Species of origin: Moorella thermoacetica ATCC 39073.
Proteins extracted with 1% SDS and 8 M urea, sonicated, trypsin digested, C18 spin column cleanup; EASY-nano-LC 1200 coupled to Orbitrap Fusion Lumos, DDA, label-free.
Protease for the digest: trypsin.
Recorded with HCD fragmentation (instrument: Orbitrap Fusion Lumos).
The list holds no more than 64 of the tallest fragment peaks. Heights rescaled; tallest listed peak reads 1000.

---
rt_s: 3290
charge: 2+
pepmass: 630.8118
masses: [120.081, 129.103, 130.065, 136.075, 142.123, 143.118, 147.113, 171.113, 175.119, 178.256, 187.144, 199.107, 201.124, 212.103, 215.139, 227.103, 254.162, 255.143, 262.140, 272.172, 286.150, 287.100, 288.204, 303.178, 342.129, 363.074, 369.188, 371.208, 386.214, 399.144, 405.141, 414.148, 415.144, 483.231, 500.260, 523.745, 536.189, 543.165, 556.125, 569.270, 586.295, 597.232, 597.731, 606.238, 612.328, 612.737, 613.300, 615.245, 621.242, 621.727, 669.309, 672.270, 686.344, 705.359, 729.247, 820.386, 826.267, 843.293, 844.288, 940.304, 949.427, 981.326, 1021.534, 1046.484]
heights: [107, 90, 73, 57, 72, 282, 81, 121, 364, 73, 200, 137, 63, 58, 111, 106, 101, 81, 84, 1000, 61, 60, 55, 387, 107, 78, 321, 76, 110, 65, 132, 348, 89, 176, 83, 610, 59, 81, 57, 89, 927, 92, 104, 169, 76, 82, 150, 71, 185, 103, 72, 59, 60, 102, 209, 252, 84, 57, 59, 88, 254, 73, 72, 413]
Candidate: ITPEDMAQLDK (firm, 99%)
Elemental formula: C53H89N13O20S | Precursor error: +1.8 ppm | Cleavages seen: 6 of 10 | Measured neutral mass: 1259.609 Da
Ions assigned: 129.103: y1-H2O, 147.113: y1, 187.144: a2, 215.139: b2, 262.140: y2, 342.129: int PED, 523.745: y9 2+, 672.270: int PEDMAQ, 705.359: y6, 820.386: y7, 949.427: y8, 1046.484: y9